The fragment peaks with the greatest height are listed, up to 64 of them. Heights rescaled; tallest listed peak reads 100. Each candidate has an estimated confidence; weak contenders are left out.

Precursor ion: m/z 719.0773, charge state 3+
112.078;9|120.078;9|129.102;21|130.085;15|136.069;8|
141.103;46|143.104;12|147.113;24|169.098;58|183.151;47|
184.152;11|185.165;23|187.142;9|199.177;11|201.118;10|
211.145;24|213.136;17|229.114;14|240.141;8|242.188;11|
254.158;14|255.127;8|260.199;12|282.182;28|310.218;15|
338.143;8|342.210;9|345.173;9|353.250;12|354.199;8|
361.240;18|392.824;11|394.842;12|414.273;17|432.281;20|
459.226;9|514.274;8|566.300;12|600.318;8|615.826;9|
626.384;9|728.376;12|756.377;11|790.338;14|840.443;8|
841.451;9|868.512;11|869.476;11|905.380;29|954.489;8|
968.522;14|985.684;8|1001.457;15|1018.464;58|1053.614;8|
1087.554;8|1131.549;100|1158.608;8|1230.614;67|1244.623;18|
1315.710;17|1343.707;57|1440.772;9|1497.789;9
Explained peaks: 169.10 b2; 141.10 a2; 282.18 b3; 147.11 y1; 129.10 y1-H2O; 432.28 y4; 361.24 y3; 414.27 y4-H2O; 130.09 y1-NH3; 566.30 y10-NH3 2+; 260.20 y2; 242.19 y2-H2O; 120.08 immonium F
Best candidate: APLVLLDRENQFDIVATLK
Reliability: 0.90
Competing matches: n/a
Modified residues: none
Bonds covered: 6 of 18
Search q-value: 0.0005
Species: Corynebacterium glutamicum
Observed mass: 2154.210 Da

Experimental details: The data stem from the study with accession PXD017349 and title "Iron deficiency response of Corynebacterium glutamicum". The biological source of the sample is Corynebacterium glutamicum ATCC 13032. Experimental condition: strain: ATCC 13032; genotype: wild type; material: cells; medium: glucose minimal medium; time: late exponential phase; treatment: regular iron; dose: 36 µM iron. For digestion, trypsin was used. Source instrument: TripleTOF 6600.